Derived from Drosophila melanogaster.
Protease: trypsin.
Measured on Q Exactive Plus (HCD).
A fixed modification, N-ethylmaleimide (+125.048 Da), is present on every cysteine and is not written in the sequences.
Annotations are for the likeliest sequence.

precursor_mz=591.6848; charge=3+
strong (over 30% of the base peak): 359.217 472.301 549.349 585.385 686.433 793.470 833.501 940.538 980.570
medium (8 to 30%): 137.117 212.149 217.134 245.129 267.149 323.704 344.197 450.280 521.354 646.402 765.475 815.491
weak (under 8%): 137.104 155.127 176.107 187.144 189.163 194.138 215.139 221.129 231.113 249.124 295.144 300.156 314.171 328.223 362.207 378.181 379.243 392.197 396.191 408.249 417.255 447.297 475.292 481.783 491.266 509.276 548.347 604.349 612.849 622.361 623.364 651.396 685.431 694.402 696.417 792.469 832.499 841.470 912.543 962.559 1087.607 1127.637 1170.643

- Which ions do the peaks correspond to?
  - 155.127: y(1)
- 212.149: y(2)
- 359.217: y(3)
- 472.301: y(4)
- 585.385: y(5)
- 686.433: y(6)
- 833.501: y(7)
- 417.255: y(7)^2+
- 980.570: y(8)
- 1127.637: y(9)
- 612.849: y(10)^2+
- 379.243: b(3)
- 450.280: b(4)
- 549.349: b(5)
- 646.402: b(6)
- 323.704: b(6)^2+
- 793.470: b(7)
- 940.538: b(8)
- 1087.607: b(9)
- 137.117: y(1)-18
- 194.138: y(2)-18
- 815.491: y(7)-18
- 408.249: y(7)-18^2+
- 962.559: y(8)-18
- 481.783: y(8)-18^2+
- 217.134: b(4)-17^2+
- 1170.643: b(10)-18
- 521.354: a(5)
- 765.475: a(7)
- 912.543: a(8)
- 187.144: internal TL-28
- 215.139: internal TL
- 221.129: internal FT-28
- 231.113: internal FT-18
- 245.129: internal PF
- 249.124: internal FT
- 267.149: internal FF-28
- 295.144: internal FF
- 300.156: internal EAV
- 314.171: internal LEA
- 328.223: internal TLI
- 344.197: internal VPF
- 362.207: internal FTL
- 378.181: internal FFT-18
- 392.197: internal PFF
- 396.191: internal FFT
- 475.292: internal FTLI
- 491.266: internal VPFF
- 509.276: internal FFTL

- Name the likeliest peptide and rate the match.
  K[Label:13C(6)15N(2)]LEAVPFFFTLIFGK[Label:13C(6)15N(2)] (99%)

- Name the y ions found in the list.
  y1, y2, y3, y4, y5, y6, y7, y8, y9 and y10.